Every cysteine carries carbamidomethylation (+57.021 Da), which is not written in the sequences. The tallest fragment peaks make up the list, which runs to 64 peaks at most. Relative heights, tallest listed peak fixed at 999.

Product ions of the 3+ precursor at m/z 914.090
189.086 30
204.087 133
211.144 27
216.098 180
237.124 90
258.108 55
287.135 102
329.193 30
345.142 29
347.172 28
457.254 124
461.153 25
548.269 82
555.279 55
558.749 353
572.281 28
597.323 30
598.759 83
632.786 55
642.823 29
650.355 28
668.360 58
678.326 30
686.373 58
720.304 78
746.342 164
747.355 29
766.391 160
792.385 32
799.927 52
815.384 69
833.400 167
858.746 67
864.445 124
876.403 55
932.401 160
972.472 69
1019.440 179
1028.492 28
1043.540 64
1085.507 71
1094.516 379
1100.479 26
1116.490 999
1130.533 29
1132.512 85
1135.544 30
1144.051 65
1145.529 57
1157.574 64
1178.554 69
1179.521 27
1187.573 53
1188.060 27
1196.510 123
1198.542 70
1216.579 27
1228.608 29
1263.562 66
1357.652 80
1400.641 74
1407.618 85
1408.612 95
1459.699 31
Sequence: STSSPILSADSTSVGSFPSGESSDQGPR
Match confidence: probable
Mods: none
Formula: C112H178N32O48
Matched intensity: 47%
Bond coverage: 11 of 27
Source protein: Tensin-1 (TNS1, Q9HBL0)
Position in protein: 1181-1208
Stretches of unproven order: S1-T2, S3-L7, S8-V14, G15-S16, G20-E21, G26-R28
Peak identities:
329.193,y3+
457.254,y4+
572.281,y5+
746.342,y7+
932.401,y9+
1019.440,y10+
1116.490,y11+
558.749,y11++
1263.562,y12+
1407.618,y14+
189.086,b2+
686.373,b7+
1132.512,y23-NH3++
258.108,b3-H2O+
345.142,b4-H2O+
555.279,b6-H2O+
668.360,b7-H2O+
1028.492,b11-H2O+
1216.579,b13-H2O+
1459.699,b16-H2O+
211.144,internal PI
597.323,internal PILSAD
1408.612,y14+ isotope

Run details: Sample: Homo sapiens. Experimental condition: material: saphenous vein tissue; clinical group: varicose vein; extract: 4 M guanidine hydrochloride extract. Peptides were fragmented with HCD.